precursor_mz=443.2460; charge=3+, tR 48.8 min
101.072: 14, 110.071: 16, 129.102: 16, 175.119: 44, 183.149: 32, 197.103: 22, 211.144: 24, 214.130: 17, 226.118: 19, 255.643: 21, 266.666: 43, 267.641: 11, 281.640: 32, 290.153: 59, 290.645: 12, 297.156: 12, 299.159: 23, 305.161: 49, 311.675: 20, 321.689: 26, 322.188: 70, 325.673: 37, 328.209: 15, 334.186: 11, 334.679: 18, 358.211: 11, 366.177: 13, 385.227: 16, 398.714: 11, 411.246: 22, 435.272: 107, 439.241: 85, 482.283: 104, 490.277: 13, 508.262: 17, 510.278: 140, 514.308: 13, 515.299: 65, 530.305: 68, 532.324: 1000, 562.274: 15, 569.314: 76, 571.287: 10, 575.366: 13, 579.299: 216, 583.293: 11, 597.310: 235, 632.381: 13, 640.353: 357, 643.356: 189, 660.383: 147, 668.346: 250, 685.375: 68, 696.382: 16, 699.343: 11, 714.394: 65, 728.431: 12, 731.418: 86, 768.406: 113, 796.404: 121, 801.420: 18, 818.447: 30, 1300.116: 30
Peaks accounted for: 101.072 (imm(Q)) | 175.119 (y1+) | 183.149 (internal-PI-CO) | 197.103 (b2-NH3+) | 211.144 (internal-PI) | 214.130 (b2+) | 226.118 (internal-PQ) | 255.643 (b5++) | 266.666 (y4++) | 290.153 (b6-H2O++) | 290.645 (b6-NH3++) | 297.156 (internal-PQA) | 299.159 (b6++) | 305.161 (y2-NH3+) | 322.188 (y2+) | 325.673 (b7-H2O++) | 334.679 (b7++) | 358.211 (internal-PIF) | 411.246 (a4+) | 435.272 (y3+) | 439.241 (b4+) | 482.283 (a5+) | 510.278 (b5+) | 515.299 (y4-NH3+) | 532.324 (y4+) | 569.314 (a6+) | 579.299 (b6-H2O+) | 597.310 (b6+) | 640.353 (a7+) | 643.356 (y5-NH3+) | 660.383 (y5+) | 668.346 (b7+) | 714.394 (y6-NH3+) | 731.418 (y6+) | 768.406 (a8+) | 796.404 (b8+) | 801.420 (y7-NH3+) | 818.447 (y7+)
Peptide call: GRPQASAQPIFR, probability 0.99
Modifications: none
Error: +0.4 ppm
Explained intensity: 89%
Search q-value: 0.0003
Protein's organism: Mus musculus
Residues whose order the peaks leave open: G1-R2, P3-Q4

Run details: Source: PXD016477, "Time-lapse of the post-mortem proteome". Organism(s): Mus musculus. Digestion of the proteins employed trypsin. Data acquired on Q Exactive.